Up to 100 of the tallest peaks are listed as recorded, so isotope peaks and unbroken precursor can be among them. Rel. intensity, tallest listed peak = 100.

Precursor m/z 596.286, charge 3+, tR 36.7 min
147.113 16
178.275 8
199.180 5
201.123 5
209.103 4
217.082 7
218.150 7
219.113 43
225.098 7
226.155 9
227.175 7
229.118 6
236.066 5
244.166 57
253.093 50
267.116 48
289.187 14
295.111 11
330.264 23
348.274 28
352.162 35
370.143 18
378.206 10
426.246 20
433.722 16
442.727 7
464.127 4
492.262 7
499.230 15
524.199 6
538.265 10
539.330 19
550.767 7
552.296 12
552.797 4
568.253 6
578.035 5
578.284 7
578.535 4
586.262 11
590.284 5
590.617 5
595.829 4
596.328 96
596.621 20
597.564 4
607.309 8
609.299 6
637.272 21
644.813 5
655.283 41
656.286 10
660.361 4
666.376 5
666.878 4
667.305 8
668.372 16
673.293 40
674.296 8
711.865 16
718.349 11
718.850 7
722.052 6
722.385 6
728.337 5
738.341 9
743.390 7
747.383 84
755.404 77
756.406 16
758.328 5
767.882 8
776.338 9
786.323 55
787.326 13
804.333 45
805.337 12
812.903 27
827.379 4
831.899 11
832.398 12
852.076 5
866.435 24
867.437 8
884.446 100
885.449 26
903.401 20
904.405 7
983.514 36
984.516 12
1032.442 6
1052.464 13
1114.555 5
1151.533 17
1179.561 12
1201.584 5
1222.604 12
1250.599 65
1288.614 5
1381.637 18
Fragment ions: y1 +K = 147.113, y2 +A = 218.150, y3 +A = 289.187, y4 +H = 426.246, y5 +L = 539.330, y6 +E = 668.372, y7 +S = 755.404, y7++ = 378.206, y8 +E = 884.446, y8++ = 442.727, y9 +V = 983.514, y9++ = 492.262, y10 +M = 1114.555, y11 +S = 1201.584, y12 +S = 1288.614, y12++ = 644.813, y13++ +F = 718.349, y14++ +V = 767.882, b2 +DH = 253.093, b3 +V = 352.162, b4 +F = 499.230, b5 +S = 586.262, b6 +S = 673.293, b7 +M = 804.333, b8 +V = 903.401, b9 +E = 1032.442, y2-NH3 = 201.123, y8-H2O = 866.435, y8-H2O++ = 433.722, b5-H2O = 568.253, b6-H2O = 655.283, b7-H2O = 786.323, a2 = 225.098, a7 = 776.338, precursor-H2O+++ = 590.284, internal HA = 209.103, internal ES = 217.082, internal VE = 229.118, precursor-H2O+++ iso1 = 590.617, b6-H2O iso1 = 656.286, b6 iso1 = 674.296, y13++ iso1 = 718.850, y7 iso1 = 756.406, b7-H2O iso1 = 787.326, b7 iso1 = 805.337, y8-H2O iso1 = 867.437, y8 iso1 = 885.449, b8 iso1 = 904.405, y9 iso1 = 984.516
Ranking:
* DHVFSSMVESELHAAK 99%
Chemical formula: C77H119N21O26S; Theoretical neutral mass: 1785.8356 Da; Intensity explained: 52%; Bonds covered: 14 of 15; From protein: Activating signal cointegrator 1 complex subunit 3 (ASCC3, Q8N3C0); Position in protein: 2007-2022; Taxon: Homo sapiens; Precursor neutral mass: 1785.836 Da

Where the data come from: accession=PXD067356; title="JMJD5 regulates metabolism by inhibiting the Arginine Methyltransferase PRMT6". The study's record names Homo sapiens and Mus musculus. Peptides were produced with trypsin as the protease. The instrument was Orbitrap Fusion Lumos, and the fragmentation method was HCD.